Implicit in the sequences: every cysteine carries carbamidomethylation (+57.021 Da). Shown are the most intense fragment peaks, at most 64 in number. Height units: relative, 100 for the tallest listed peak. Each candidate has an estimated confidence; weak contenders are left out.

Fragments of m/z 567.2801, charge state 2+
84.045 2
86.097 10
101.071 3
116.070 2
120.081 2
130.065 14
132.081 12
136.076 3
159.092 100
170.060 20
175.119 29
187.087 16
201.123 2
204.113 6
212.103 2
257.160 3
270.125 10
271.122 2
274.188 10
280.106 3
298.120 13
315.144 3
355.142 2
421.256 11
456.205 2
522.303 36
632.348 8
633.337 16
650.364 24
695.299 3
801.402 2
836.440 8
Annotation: 175.119 is y1; 274.188 is y2; 421.256 is y3; 522.303 is y4; 650.364 is y5; 836.440 is y6; 298.120 is b2; 257.160 is y2-NH3; 632.348 is y5-H2O; 633.337 is y5-NH3; 280.106 is b2-H2O; 695.299 is b5-H2O; 84.045 is a1; 270.125 is a2; 456.205 is a3; 315.144 is int. WQ; 101.071 is immonium Q; 120.081 is immonium F; 159.092 is immonium W
Assignment: (pyro)-QWWQTFVR
Assignment confidence: 99%
Modifications: cyclisation to pyroglutamate on the N-terminus
Matched intensity: 76%
Cleavages seen: 6 of 7
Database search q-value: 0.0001
Measured neutral mass: 1132.546 Da
Order taken from the database: Q1-W2

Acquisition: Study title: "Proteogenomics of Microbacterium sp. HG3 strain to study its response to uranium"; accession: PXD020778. Material from Microbacterium sp. was analysed. enzyme=trypsin. Data acquired on Q Exactive HF.